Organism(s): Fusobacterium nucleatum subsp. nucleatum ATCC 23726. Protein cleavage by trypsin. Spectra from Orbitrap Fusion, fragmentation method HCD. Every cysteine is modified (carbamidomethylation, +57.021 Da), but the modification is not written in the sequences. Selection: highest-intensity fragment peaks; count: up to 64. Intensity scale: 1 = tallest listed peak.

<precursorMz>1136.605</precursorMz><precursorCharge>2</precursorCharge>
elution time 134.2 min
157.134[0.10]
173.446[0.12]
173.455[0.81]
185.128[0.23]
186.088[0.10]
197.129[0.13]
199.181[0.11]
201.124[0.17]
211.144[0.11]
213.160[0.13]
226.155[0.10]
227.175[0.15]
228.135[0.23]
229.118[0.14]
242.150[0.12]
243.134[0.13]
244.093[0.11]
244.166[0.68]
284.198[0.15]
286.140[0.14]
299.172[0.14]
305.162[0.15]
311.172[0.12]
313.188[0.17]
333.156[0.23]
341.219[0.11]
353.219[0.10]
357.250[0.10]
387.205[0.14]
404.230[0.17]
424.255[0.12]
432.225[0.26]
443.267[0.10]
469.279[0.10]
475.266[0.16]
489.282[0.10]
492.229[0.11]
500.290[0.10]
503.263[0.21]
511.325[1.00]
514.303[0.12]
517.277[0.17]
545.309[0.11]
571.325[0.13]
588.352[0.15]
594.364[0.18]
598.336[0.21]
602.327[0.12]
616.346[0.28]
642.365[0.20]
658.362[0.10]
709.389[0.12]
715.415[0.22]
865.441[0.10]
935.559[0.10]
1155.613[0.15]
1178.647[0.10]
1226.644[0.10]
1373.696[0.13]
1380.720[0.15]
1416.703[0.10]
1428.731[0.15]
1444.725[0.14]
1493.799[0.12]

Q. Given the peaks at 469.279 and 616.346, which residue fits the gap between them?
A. The spacing comes out at 147.067. That corresponds to phenylalanine (F), residue mass 147.068.

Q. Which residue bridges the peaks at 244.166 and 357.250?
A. The residue mass of leucine or isoleucine (L/I) is 113.084, which matches the gap of 113.084.

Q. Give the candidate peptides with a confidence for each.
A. LAVGAGFVIAM(+15.99)AGDIIDMPGLPK [very strong, 99%]

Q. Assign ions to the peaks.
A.
157.134 → a2
185.128 → b2
186.088 → internal-GAG
226.155 → y2-H2O
228.135 → internal-AVG
244.093 → internal-AGD
244.166 → y2
284.198 → b3
286.140 → internal-GDI
299.172 → internal-AVGA
333.156 → internal-GAGF
341.219 → b4
357.250 → y3
469.279 → b6
511.325 → y5
588.352 → a7
598.336 → b7-H2O
616.346 → b7
642.365 → y6
715.415 → b8
1155.613 → y11
1226.644 → y12
1380.720 → y14-CH4SO
1444.725 → y14
1493.799 → y15-CH4SO